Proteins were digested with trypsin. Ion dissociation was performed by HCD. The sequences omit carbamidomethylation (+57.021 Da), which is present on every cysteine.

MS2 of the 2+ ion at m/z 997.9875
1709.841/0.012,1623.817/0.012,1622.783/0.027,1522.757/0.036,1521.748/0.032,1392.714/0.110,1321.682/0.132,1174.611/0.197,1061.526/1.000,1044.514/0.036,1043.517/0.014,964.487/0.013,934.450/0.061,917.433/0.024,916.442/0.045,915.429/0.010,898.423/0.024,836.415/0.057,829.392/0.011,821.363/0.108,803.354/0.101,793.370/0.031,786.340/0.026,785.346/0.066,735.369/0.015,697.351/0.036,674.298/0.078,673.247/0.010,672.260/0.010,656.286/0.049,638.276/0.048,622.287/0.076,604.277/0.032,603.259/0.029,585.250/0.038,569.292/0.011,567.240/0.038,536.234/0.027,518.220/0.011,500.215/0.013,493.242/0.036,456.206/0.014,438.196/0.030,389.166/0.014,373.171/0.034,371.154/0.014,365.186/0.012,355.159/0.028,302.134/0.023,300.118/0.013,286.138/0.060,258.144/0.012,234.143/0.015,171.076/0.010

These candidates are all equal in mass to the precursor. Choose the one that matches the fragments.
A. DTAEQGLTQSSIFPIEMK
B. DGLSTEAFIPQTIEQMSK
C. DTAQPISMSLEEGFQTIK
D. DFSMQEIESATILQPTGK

Answer: B

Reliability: 99%
Matched peaks:
ion	m/z
y2	234.143
a3	258.144
b3	286.138
int. TEA	302.134
b4-H2O	355.159
y3	365.186
b4	373.171
int. STEA	389.166
b5-H2O	456.206
y4	493.242
int. PQTIE	569.292
b6-H2O	585.250
b6	603.259
y5-H2O	604.277
y5	622.287
b7-H2O	656.286
b7	674.298
int. PQTIEQ	697.351
y6	735.369
a8	793.370
b8-H2O	803.354
b8	821.363
y7	836.415
b9-H2O	916.442
b9	934.450
y9-H2O	1043.517
y9	1061.526
y10	1174.611
y11	1321.682
y12	1392.714
y13	1521.748
y13 isotope	1522.757
y15	1709.841